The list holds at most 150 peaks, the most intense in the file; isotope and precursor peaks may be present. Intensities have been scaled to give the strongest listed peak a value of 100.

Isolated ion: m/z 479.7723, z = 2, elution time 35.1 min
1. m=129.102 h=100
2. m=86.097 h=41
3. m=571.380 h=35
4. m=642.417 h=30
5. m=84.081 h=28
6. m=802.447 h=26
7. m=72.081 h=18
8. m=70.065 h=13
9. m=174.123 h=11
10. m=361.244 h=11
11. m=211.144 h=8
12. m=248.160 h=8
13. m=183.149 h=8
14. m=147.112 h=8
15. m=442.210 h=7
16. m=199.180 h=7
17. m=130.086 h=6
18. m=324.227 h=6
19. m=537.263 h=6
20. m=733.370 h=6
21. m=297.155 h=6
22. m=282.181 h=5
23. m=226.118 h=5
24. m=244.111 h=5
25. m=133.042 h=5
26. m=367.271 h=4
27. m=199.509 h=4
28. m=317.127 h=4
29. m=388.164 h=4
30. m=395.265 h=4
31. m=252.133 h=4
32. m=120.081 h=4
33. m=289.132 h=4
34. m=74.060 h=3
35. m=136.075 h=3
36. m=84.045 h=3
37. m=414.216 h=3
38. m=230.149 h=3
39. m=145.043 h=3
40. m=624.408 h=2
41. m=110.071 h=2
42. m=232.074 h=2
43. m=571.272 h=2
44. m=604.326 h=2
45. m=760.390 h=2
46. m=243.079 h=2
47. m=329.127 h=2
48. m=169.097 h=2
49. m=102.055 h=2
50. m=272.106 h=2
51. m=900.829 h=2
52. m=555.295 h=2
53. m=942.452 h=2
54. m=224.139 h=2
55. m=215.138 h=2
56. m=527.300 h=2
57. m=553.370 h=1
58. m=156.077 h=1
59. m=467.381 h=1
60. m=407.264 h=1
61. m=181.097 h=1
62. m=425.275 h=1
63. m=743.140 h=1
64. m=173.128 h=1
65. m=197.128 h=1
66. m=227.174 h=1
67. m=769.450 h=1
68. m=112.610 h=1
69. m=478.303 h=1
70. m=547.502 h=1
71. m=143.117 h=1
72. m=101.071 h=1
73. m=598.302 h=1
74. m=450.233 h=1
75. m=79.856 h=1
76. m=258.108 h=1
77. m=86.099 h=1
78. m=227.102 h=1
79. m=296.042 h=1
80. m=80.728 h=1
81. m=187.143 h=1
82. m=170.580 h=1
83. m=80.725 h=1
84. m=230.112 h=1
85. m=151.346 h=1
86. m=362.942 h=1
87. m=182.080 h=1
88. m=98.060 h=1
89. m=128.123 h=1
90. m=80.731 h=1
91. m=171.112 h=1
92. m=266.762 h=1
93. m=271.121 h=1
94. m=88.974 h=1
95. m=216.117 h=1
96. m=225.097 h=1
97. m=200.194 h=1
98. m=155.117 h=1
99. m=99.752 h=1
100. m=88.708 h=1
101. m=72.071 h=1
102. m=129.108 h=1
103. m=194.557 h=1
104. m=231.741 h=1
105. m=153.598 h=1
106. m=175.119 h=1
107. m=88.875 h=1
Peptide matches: {"[+57.0215]-VC[+57.0215]APIITK": "90%"}
Modifications: carbamidomethylation on the N-terminus and carbamidomethylation on C2; Formula: C42H75N11O12S; Explained intensity: 76%; Neutral mass: 957.530 Da; Order not fixed by the main ion series: P4-I5
Peak labels:
147.112 y1
248.160 y2
361.244 y3
571.380 y5
642.417 y6
802.447 y7
317.127 b2
388.164 b3
598.302 b5
130.086 y1-NH3
230.149 y2-H2O
553.370 y5-H2O
624.408 y6-H2O
129.102 a1
289.132 a2
169.097 internal-AP
183.149 internal-PI-CO
187.143 internal-IT-CO
197.128 internal-IT-H2O
199.180 internal-II-CO
211.144 internal-PI
215.138 internal-IT
227.174 internal-II
232.074 internal-C[+57.0215]A
282.181 internal-API
324.227 internal-PII
329.127 internal-C[+57.0215]AP
395.265 internal-APII
425.275 internal-PIIT
442.210 internal-C[+57.0215]API
70.065 P immonium
72.081 V immonium
74.060 T immonium
84.081 K-NH3 immonium
86.097 L/I immonium
133.042 C(cam) immonium

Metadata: The analysed material came from Schistosoma mansoni. Experimental condition: material: esophageal fragment of adult worm; time: adult, 45 days after mouse infection. Enzyme used for proteolysis: trypsin. Note that the instrument was Q Exactive HF.